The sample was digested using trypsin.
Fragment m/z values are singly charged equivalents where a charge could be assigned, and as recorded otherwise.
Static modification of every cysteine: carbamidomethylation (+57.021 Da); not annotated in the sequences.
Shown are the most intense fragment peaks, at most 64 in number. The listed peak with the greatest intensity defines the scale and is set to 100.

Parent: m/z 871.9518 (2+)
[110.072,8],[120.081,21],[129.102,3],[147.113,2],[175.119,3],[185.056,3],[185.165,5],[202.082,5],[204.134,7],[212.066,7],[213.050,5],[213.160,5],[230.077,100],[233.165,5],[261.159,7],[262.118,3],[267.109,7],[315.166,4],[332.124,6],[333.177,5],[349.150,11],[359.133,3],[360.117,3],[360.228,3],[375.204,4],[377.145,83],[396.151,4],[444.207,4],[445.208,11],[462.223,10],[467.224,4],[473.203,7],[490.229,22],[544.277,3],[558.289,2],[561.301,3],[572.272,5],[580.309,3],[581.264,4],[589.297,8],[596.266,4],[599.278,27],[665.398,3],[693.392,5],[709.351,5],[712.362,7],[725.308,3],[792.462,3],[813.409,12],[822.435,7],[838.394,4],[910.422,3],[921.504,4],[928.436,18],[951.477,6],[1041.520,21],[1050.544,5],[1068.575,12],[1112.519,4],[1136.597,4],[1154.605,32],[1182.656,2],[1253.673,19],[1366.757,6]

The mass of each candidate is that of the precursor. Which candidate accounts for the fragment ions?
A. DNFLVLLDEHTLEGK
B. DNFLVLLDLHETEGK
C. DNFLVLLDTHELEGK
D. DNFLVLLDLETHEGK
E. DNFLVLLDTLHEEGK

E.

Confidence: firm, 99%
Fragment ions:
  110.072 immonium H
  120.081 immonium F
  129.102 y1-H2O
  147.113 y1
  185.165 int(LV-CO)
  202.082 a2
  204.134 y2
  212.066 b2-H2O
  213.050 b2-NH3
  213.160 int(LV)
  230.077 b2
  233.165 int(FL-CO)
  261.159 int(FL)
  262.118 int(NF)
  267.109 int(HE)
  315.166 y3-H2O
  333.177 y3
  349.150 a3
  359.133 b3-H2O
  360.117 b3-NH3
  360.228 int(FLV)
  375.204 int(NFL)
  377.145 b3
  396.151 int(HEE)
  444.207 y4-H2O
  462.223 y4
  467.224 int(DTLH)
  473.203 b4-NH3
  490.229 b4
  561.301 a5
  572.272 b5-NH3
  581.264 y5-H2O
  589.297 b5
  599.278 y5
  712.362 y6
  813.409 y7
  910.422 y8-H2O
  928.436 y8
  1041.520 y9
  1136.597 y10-H2O
  1154.605 y10
  1253.673 y11
  1366.757 y12